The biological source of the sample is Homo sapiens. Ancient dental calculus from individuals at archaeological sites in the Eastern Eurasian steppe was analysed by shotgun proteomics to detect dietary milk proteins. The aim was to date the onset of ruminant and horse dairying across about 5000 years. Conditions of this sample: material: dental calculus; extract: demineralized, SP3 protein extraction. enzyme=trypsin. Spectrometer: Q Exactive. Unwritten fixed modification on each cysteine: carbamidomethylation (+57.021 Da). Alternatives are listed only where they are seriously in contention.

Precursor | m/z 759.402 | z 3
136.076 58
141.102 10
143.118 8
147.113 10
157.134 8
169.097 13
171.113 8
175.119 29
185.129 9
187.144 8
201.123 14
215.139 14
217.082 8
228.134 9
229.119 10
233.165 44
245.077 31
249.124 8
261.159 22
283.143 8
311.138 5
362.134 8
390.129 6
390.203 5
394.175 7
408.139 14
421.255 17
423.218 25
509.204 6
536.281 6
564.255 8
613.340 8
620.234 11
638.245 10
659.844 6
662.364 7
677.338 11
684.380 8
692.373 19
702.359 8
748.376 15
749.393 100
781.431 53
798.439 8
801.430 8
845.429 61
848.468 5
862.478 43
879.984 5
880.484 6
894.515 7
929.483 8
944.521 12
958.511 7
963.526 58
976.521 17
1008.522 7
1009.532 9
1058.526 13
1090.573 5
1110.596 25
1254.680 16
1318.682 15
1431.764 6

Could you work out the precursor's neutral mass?
2275.184 Da, obtained as 3 × (m/z − 1.00728).

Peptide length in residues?
19 residues long.

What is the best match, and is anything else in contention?
LFEQVM[+15.9949]RIGLDLPALNM[+15.9949]QR
Estimated confidence: 0.99

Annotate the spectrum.
175.119: y1; 233.165: a2; 261.159: b2; 390.203: b3; 423.218: y7(2+); 564.255: y4; 613.340: y5-CH4SO; 659.844: b11(2+); 677.338: y5; 684.380: y6-CH4SO; 748.376: y6; 781.431: y7-CH4SO; 845.429: y7; 848.468: b15-NH3(2+); 894.515: y8-CH4SO; 958.511: y8; 976.521: y17-CH4SO(2+); 1008.522: y17(2+); 1090.573: b9; 1254.680: b11-CH4SO; 1318.682: b11; 1431.764: b12